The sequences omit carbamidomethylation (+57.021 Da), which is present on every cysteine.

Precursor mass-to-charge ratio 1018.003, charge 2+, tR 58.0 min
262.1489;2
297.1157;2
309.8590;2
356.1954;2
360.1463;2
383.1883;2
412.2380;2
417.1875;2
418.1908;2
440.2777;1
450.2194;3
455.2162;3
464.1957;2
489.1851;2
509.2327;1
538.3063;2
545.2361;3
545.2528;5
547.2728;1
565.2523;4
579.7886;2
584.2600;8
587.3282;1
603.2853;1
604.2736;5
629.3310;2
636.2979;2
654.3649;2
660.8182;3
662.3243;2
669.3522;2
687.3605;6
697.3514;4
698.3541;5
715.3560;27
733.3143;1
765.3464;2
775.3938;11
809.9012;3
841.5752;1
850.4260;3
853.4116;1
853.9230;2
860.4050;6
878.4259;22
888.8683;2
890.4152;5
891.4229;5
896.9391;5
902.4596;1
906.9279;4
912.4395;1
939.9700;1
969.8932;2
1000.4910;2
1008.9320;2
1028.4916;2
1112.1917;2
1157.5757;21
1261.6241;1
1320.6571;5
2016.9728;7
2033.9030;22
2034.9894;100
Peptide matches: {"EISSQGIYPAVDPLDSTSR": "confident, 99%"}
Mods: none
Chemical formula: C87H139N23O33
Intensity explained: 71%
Backbone bonds with an ion: 11 of 18
Residues whose order the peaks leave open: E1-I2, G6-I7, P9-V11, P13-L14, S16-T17, S18-R19
Explained peaks: 262.1489 (y2); 450.2194 (y4); 565.2523 (y5); 775.3938 (y7); 890.4152 (y8); 1157.5757 (y11); 1320.6571 (y12); 660.8182 (y12^2); 809.9012 (y15^2); 853.4116 (y16^2); 896.9391 (y17^2); 417.1875 (b4); 545.2528 (b5); 715.3560 (b7); 878.4259 (b8); 584.2600 (b6-H2O); 697.3514 (b7-H2O); 860.4050 (b8-H2O); 1028.4916 (b10-H2O); 687.3605 (a7); 850.4260 (a8); 2034.9894 (precursor); 360.1463 (internal SSQG); 383.1883 (internal PAVD); 891.4229 (y8+i)

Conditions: Proteins were digested with trypsin.